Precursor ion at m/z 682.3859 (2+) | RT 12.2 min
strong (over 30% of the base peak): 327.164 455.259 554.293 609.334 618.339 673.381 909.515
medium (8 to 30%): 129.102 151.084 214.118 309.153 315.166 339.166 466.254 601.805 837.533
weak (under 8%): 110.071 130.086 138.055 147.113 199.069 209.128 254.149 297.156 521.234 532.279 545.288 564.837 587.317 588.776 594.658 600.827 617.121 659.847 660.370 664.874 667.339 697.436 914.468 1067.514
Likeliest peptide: VNTLIRPDGTKK, carrying a sodium ion in place of a proton (+21.982 Da) at an undetermined site
Probability correct: 90%
Measured neutral mass: 1362.757 Da
Marked peaks: 129.10 y1-H2O | 130.09 y1-NH3 | 147.11 y1 | 214.12 b2 | 297.16 b3-H2O | 315.17 b3 | 466.25 b8 2+ | 521.23 internal-PD(+21.98)GTK | 545.29 b10 2+ | 600.83 b11-NH3 2+ | 609.33 b11 2+ | 667.34 y6 | 673.38 precursor-H2O 2+ | 697.44 b6 | 914.47 b8-NH3

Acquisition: Material from Arabidopsis thaliana was analysed. Experimental condition: material: seedlings, 3 days old; strain: Col-0; genotype: pACTIN2::FLAG-eL18y transgenic; extract: anti-FLAG immunoprecipitate; method: in-gel digest, nanoLC-MS/MS Q Exactive. Protein digestion was performed with trypsin. Fragmentation type: HCD.